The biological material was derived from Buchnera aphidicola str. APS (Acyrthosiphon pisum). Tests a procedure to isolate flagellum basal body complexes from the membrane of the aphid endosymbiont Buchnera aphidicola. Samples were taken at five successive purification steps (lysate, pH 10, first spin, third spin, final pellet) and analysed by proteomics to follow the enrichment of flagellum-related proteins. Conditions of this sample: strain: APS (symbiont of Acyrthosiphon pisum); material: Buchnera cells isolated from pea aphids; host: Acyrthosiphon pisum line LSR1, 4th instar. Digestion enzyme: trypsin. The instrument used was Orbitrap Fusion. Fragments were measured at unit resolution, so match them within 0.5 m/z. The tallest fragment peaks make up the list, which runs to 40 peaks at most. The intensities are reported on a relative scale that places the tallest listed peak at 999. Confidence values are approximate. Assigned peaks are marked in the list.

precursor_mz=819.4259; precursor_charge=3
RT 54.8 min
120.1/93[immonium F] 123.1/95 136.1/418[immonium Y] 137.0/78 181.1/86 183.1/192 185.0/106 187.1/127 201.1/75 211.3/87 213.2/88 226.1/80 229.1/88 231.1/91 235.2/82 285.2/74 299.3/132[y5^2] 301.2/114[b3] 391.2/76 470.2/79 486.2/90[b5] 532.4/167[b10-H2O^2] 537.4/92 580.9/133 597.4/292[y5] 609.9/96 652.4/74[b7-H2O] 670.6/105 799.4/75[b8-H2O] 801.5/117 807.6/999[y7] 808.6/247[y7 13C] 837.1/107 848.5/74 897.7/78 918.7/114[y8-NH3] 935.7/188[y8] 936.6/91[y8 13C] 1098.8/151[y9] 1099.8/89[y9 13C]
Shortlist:
#1 NGENALAFYTNYYQPIPLVLR | fairly high
Error: +0.9 ppm | Share of listed intensity explained: 59% | Backbone bonds with an ion: 6 of 20 | Observed mass: 2455.256 Da